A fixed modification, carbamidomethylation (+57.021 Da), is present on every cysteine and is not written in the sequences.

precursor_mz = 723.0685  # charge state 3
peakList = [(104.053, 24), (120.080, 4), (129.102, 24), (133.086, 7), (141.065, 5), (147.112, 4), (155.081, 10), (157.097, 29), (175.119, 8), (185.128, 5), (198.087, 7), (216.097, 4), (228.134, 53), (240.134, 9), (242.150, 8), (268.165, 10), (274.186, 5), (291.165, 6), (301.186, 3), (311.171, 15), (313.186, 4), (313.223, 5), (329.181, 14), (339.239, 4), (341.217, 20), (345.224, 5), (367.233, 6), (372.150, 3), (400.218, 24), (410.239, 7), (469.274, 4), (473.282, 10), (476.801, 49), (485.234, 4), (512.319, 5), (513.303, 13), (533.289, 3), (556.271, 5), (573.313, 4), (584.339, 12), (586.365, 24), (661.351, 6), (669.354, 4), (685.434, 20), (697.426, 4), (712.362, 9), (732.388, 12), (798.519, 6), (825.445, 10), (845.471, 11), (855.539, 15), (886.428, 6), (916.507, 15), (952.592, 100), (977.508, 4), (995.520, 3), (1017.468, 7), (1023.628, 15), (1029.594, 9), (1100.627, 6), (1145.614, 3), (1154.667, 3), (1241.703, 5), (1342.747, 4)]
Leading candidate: [+43.0058]-LALQQDLTSMAPGLVIQAVR
Reliability: very strong, 99%
Modified residues: carbamylation on the N-terminus
Matched intensity: 68%
Bonds covered: 18 of 19
Measured neutral mass: 2166.184 Da
Fragment matches:
| m/z | ion |
|---|---|
| 952.59 | y9 |
| 228.13 | b2 |
| 476.80 | y9(2+) |
| 157.10 | b1 |
| 586.37 | y5 |
| 104.05 | imm M |
| 129.10 | a1 |
| 685.43 | y6 |
| 341.22 | b3 |
| 855.54 | y8 |
| 1023.63 | y10 |
| 268.17 | int. PGL |
| 825.45 | b7 |
| 155.08 | int. PG |
| 473.28 | y4 |
| 712.36 | b6 |
| 175.12 | y1 |
| 242.15 | int. LQ |
| 798.52 | y7 |
| 367.23 | int. PGLV |
| 313.22 | a3 |
| 274.19 | y2 |
| 1241.70 | y12 |
| 345.22 | y3 |
| 185.13 | int. AL |
| 512.32 | y10(2+) |
| 469.27 | b4 |
| 313.19 | int. ALQ |
| 485.23 | int. LQQD |
| 1342.75 | y13 |
| 372.15 | int. QQD |
| 1154.67 | y11 |
| 995.52 | b9-18 |

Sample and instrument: The sample was sourced from Homo sapiens. The sample: material: primary fallopian tube epithelial cells. Proteins were digested with trypsin. Fragmentation used: HCD.